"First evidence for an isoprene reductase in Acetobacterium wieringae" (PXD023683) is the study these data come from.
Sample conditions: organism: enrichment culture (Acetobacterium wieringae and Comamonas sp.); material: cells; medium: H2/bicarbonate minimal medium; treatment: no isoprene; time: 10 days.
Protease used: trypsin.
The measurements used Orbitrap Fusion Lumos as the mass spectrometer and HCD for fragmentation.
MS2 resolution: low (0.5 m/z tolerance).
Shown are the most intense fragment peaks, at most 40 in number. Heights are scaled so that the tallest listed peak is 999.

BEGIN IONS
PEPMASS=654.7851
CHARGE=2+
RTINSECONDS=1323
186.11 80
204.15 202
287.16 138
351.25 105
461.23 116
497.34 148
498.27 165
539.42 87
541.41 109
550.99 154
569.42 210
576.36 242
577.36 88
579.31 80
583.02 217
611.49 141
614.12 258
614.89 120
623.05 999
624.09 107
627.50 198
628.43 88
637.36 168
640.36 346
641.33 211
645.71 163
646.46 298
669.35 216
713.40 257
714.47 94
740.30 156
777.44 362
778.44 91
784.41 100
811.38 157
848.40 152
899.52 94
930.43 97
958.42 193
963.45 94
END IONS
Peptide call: SGSNDAHAAFM(ox)GK
Conf.: high
Mods: oxidation on M11; Chemical formula: C53H81N17O20S; Intensity explained: 46%; Bond coverage: 10 of 12; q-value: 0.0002; Neutral mass: 1307.556 Da; Order not shown by the fragments: M11-K13
Marked peaks: 351.25 -> y_3 | 498.27 -> y_4 | 569.42 -> y_5 | 640.36 -> y_6 | 777.44 -> y_7 | 848.40 -> y_8 | 963.45 -> y_9 | 539.42 -> y_10(2+) | 583.02 -> y_11(2+) | 611.49 -> y_12(2+) | 461.23 -> b_5 | 669.35 -> b_7 | 740.30 -> b_8 | 811.38 -> b_9 | 958.42 -> b_10 | 186.11 -> y_2-H2O | 930.43 -> a_10 | 204.15 -> y_2 or a_3 | 645.71 -> precursor-H2O(2+) | 778.44 -> y_7+i